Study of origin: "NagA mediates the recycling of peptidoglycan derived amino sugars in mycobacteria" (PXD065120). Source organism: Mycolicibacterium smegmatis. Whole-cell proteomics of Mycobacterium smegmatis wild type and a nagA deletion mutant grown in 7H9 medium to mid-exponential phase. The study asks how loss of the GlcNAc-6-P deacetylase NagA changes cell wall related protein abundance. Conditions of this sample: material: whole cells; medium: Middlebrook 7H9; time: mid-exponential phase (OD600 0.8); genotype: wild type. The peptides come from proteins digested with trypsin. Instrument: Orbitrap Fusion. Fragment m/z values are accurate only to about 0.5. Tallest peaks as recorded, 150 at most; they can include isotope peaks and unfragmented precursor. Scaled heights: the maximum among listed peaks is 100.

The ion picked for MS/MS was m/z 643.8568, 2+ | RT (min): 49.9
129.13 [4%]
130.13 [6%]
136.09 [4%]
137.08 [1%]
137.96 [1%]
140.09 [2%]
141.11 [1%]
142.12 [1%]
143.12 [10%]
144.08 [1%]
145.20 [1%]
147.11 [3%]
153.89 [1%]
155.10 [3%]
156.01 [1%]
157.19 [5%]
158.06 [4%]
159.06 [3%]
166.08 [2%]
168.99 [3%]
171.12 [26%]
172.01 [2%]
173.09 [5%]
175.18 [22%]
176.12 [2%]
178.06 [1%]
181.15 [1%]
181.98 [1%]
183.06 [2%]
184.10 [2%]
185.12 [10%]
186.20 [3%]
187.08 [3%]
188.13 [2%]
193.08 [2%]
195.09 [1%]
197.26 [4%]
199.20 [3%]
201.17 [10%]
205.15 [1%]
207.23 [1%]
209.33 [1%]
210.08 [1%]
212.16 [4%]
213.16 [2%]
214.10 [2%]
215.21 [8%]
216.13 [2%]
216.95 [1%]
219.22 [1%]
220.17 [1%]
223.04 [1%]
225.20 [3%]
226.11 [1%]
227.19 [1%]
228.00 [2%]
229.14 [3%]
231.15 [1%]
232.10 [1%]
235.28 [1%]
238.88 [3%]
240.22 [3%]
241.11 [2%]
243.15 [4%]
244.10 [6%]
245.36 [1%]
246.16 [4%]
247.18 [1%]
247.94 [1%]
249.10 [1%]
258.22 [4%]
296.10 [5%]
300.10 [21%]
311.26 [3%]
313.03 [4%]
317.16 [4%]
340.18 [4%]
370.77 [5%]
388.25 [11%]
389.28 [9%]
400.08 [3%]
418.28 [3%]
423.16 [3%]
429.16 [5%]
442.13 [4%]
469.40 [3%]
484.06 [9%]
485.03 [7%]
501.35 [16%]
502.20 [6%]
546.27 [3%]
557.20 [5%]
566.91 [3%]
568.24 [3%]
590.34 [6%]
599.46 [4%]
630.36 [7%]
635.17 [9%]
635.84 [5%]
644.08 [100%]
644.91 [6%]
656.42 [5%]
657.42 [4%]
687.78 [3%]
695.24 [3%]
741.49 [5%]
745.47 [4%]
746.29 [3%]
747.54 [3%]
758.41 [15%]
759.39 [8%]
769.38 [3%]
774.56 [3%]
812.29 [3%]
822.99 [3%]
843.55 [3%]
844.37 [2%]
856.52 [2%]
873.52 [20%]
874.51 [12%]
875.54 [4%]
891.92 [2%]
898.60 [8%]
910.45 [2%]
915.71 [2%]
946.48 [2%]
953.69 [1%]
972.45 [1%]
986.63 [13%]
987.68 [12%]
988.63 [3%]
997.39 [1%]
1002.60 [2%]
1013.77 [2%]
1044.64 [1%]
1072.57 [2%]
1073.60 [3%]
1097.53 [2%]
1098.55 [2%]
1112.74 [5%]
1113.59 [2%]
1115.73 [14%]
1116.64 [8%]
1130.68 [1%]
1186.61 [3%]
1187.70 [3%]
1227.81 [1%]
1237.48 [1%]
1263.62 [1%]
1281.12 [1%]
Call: RSLAEVLEVDR
Match confidence: 90%
Modified residues: none | Theoretical neutral mass: 1285.6990 Da | Share of listed intensity explained: 10% | Cleavages seen: 6 of 10 | Neutral mass: 1285.699 Da
Fragment matches: y1 (175.18); precursor-H2O^2+ (635.17); b8 (898.60); b2 (244.10); b6 (656.42); b10 (1112.74); y1-H2O (157.19); a1 (129.13); b3-NH3 (340.18); b7 (769.38); y10 (1130.68); b2-NH3 (227.19)